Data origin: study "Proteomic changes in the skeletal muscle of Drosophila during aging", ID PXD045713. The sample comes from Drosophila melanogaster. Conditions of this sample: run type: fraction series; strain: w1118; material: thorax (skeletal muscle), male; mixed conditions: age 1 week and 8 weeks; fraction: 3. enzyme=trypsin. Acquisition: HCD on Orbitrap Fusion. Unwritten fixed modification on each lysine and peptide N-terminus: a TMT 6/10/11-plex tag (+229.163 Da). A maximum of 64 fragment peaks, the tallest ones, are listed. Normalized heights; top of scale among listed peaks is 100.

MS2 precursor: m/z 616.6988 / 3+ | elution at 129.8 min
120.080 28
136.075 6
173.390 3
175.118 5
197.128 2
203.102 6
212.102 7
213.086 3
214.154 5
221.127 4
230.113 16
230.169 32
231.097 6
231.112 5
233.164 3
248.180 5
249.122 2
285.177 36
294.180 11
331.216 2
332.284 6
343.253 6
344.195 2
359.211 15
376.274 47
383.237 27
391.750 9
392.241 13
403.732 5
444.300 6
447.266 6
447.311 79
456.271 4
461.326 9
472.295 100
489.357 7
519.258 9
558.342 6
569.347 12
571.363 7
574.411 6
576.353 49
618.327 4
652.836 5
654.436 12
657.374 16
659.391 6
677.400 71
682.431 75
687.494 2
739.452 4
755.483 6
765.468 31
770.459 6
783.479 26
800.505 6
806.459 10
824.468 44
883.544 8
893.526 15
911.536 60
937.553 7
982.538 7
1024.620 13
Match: ELPLTQLFTEAK - secure, 99%
Modifications: only the fixed ones; Theoretical neutral mass: 1847.0810 Da; Bond coverage: 11 of 11; Order not shown by the fragments: none
Matched peaks:
- Imm-F, 120.080
- int TE-CO, 203.102
- int TQ-H2O, 212.102
- int TE-H2O, 213.086
- int FT-CO, 221.127
- int TQ, 230.113
- tag ion, 230.169
- int TE, 231.097
- int FT-H2O, 231.112
- int FT, 249.122
- a1, 331.216
- b1, 359.211
- y1, 376.274
- y5-H2O++, 403.732
- a2, 444.300
- y2, 447.311
- b2, 472.295
- y3-H2O, 558.342
- b3, 569.347
- y3, 576.353
- a4, 654.436
- y4-H2O, 659.391
- y4, 677.400
- b4, 682.431
- a5, 755.483
- b5-H2O, 765.468
- b5, 783.479
- y5-H2O, 806.459
- y5, 824.468
- a6, 883.544
- b6-H2O, 893.526
- b6, 911.536
- y6, 937.553
- b7, 1024.620